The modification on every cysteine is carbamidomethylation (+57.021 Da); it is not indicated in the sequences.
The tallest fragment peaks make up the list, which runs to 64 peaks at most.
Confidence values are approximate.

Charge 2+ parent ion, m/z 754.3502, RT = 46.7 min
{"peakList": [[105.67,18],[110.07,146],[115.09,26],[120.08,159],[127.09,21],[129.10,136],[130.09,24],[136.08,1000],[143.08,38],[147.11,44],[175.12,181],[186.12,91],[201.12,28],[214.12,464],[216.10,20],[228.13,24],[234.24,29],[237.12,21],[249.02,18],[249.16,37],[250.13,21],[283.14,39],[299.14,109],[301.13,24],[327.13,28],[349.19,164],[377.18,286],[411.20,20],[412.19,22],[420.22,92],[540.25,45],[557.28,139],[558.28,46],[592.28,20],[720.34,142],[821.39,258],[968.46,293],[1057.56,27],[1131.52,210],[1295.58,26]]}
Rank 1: [Carbamyl]-GLYYFTYHASSR
Probability correct: 99%
Runners-up: none
PTMs: carbamylation on the N-terminus; Formula: C70H94N18O20; Calculated monoisotopic mass: 1506.6892 Da; Backbone bonds with an ion: 9 of 11; Species: Homo sapiens; Precursor neutral mass: 1506.686 Da; Order not shown by the fragments: G1-L2
Fragment ions: 110.07 immonium H | 120.08 immonium F | 136.08 immonium Y | 175.12 y1+ | 186.12 a2+ | 214.12 b2+ | 299.14 int(YY-CO) | 301.13 int(YH) | 327.13 int(YY) | 349.19 y3+ | 377.18 b3+ | 411.20 y7++ | 412.19 int(YFT) | 420.22 y4+ | 540.25 b4+ | 557.28 y5+ | 720.34 y6+ | 821.39 y7+ | 968.46 y8+ | 1131.52 y9+

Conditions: Origin (species): Homo sapiens. Sample conditions: material: lung tissue; clinical group: adjacent non-tumor lung; method: label-free LC-MS/MS, Q Exactive, basic reversed-phase fractionation; fraction: bRPLC fraction 01. Method used for fragmentation: HCD.